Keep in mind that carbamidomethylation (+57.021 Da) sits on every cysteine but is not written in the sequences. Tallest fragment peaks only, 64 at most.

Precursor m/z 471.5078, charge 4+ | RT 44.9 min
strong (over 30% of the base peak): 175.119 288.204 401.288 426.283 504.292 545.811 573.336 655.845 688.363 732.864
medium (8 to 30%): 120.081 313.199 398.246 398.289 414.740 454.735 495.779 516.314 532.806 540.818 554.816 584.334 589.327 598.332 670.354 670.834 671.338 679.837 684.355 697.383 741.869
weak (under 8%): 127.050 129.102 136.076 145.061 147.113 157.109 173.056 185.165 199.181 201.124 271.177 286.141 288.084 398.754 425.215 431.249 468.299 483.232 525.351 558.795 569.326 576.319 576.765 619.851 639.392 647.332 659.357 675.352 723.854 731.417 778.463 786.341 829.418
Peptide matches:
* RVGLVNRPDTSDGDLIR, probability 0.99
Formula: C78H135N27O27
Calculated monoisotopic mass: 1882.0021 Da
Matched intensity: 80%
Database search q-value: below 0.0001
Protein's organism: Pisum sativum
Observed mass: 1882.002 Da
Order taken from the database: R1-G3, R7-D9
Peak assignments:
y1	175.119
y2	288.204
y3	401.288
y4	516.314
y5	573.336
y6	688.363
y12²⁺	679.837
b3	313.199
b4	426.283
b5	525.351
b6	639.392
b9²⁺	504.292
b10²⁺	554.816
b11²⁺	598.332
b12²⁺	655.845
b13²⁺	684.355
b14²⁺	741.869
y1-H2O	157.109
y2-NH3	271.177
y6-H2O	670.354
y6-NH3	671.338
y12-H2O²⁺	670.834
b2-NH3²⁺	120.081
b7-NH3	778.463
b9-NH3²⁺	495.779
b10-H2O²⁺	545.811
b11-H2O²⁺	589.327
b12-NH3²⁺	647.332
b13-H2O²⁺	675.352
b14-H2O²⁺	732.864
a4	398.289
DG-CO internal	145.061
DG internal	173.056
GDL internal	286.141
DGD internal	288.084
NRPD internal	483.232

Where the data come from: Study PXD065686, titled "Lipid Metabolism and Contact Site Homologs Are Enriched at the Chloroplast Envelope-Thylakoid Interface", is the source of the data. The sample analysed here came from Lathyrus oleraceus. The sample: material: chloroplast membrane fraction; extract: sucrose gradient membrane fraction, in-gel tryptic digest. The digest was prepared with trypsin. The instrument used was Orbitrap Eclipse.